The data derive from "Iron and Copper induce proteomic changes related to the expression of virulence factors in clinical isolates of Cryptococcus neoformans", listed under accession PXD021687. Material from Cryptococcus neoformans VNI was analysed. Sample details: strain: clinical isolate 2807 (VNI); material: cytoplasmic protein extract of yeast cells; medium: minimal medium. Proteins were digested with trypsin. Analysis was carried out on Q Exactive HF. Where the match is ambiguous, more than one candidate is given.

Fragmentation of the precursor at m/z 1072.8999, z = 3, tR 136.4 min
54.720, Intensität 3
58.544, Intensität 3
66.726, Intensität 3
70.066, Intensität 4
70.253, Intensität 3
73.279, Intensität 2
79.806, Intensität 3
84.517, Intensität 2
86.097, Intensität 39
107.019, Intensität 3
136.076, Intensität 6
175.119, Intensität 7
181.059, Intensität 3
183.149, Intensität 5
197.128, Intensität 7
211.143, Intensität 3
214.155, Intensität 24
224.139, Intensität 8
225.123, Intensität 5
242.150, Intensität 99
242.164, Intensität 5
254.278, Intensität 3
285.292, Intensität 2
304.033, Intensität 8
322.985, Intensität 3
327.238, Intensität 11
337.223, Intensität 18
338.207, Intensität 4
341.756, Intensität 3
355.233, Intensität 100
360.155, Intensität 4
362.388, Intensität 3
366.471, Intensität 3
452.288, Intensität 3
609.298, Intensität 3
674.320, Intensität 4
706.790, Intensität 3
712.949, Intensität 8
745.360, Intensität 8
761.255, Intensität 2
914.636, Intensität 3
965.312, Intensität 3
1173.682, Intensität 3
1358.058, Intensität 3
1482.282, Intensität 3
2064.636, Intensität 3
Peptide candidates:
1. QLIPLMENVKPLPSIYYPDFIAANQADR | strong
Mods: none; Formula: C148H230N36O42S; Theoretical neutral mass: 3215.6689 Da; Error: +2.8 ppm; Share of listed intensity explained: 79%; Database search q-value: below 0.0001; Protein match: Inositol-3-phosphate synthase (INO1, J9VYL3); Organism: Cryptococcus neoformans
Marked peaks: 175.119 = y1, 674.320 = y6, 745.360 = y7, 609.298 = y11 2+, 242.150 = b2, 355.233 = b3, 452.288 = b4, 224.139 = b2-H2O, 225.123 = b2-NH3, 337.223 = b3-H2O, 338.207 = b3-NH3, 214.155 = a2, 327.238 = a3, 183.149 = internal-IP-CO, 211.143 = internal-IP, 360.155 = internal-PDF, 70.066 = immonium P, 86.097 = immonium L/I, 136.076 = immonium Y